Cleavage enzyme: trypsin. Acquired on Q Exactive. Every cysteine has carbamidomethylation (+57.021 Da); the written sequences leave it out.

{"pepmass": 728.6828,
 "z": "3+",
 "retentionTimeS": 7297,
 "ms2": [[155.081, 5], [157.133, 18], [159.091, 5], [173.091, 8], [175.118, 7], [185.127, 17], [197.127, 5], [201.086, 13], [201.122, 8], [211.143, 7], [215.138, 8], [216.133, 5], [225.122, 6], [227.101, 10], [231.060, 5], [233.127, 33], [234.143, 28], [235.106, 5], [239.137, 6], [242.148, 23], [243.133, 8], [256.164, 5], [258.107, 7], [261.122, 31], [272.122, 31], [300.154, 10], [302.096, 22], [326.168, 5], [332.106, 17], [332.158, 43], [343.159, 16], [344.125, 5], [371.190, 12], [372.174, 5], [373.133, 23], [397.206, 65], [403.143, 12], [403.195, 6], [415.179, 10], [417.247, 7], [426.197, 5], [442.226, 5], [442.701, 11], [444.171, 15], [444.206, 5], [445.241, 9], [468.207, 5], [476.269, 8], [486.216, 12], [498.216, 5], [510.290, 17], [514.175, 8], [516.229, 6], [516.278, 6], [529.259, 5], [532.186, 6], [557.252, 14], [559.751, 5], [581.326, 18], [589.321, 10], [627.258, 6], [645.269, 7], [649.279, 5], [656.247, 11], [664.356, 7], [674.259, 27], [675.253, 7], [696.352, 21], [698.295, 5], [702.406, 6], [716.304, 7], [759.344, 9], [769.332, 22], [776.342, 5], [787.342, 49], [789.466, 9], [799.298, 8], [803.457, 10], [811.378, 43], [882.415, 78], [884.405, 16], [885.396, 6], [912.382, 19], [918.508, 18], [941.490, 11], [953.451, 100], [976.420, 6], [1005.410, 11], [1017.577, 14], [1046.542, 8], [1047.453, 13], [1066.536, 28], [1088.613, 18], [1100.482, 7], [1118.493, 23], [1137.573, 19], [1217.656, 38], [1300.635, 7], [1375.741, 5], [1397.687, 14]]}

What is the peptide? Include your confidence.
AAEATDDIPYAIAADDAIYSK
Posterior probability: 0.99
Alternatives: nothing close

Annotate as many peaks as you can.
234.14 = y_2, 397.21 = y_3, 510.29 = y_4, 581.33 = y_5, 696.35 = y_6, 811.38 = y_7, 882.42 = y_8, 953.45 = y_9, 1066.54 = y_10, 1137.57 = y_11, 1300.64 = y_12, 1397.69 = y_13, 272.12 = b_3, 343.16 = b_4, 444.21 = b_5, 674.26 = b_7, 787.34 = b_8, 1047.45 = b_10, 1118.49 = b_11, 216.13 = y_2-H2O, 426.20 = b_5-H2O, 656.25 = b_7-H2O, 769.33 = b_8-H2O, 1100.48 = b_11-H2O, 759.34 = a_8, 155.08 = internal-AT-H2O, 157.13 = internal-AI-CO, 173.09 = internal-AT, 185.13 = internal-AI, 201.09 = internal-AE, 211.14 = internal-IP, 231.06 = internal-DD, 233.13 = internal-PY-CO, 235.11 = internal-YA, 256.16 = internal-AIA, 258.11 = internal-AAD, 261.12 = internal-PY, 300.15 = internal-DAI, 302.10 = internal-ADD, 326.17 = internal-DIP, 332.11 = internal-TDD, 332.16 = internal-PYA, 371.19 = internal-IAAD, 373.13 = internal-AADD, 403.14 = internal-ATDD, 415.18 = internal-DDAI, 445.24 = internal-IPYA, 516.28 = internal-PYAIA

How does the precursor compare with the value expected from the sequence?
Calc. m/z 728.6829, error -0.2 ppm.

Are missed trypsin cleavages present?
None were missed.